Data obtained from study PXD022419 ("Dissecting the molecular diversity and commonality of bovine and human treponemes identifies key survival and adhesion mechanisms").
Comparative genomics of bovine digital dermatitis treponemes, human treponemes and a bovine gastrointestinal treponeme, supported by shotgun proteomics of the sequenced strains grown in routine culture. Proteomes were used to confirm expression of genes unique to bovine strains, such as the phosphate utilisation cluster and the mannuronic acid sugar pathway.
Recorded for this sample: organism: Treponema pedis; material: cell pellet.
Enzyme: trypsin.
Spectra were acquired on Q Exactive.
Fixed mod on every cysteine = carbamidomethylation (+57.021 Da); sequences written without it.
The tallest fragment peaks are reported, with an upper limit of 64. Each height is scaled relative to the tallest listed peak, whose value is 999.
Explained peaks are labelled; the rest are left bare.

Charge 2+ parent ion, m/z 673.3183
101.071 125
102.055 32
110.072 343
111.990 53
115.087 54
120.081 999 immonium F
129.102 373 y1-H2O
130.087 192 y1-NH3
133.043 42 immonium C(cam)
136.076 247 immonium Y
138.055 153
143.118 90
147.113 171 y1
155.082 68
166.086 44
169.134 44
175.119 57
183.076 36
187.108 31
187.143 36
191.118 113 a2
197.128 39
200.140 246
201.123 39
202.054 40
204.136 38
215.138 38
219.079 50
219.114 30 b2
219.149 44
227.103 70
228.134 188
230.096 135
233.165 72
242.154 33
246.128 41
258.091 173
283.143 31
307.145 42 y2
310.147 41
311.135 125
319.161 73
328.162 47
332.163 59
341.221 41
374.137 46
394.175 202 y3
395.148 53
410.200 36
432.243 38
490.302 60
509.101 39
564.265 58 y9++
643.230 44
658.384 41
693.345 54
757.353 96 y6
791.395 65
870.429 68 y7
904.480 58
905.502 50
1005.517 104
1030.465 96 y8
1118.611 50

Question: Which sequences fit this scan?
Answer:
1) AFPCLSYLSCK 99%
Likely interfering peptide: QAQILVGGFIDGK, charge 2, m/z 673.38; its peaks: 204.136 y2, 319.161 y3, 328.162 b3, 432.243 y4, 905.502 y9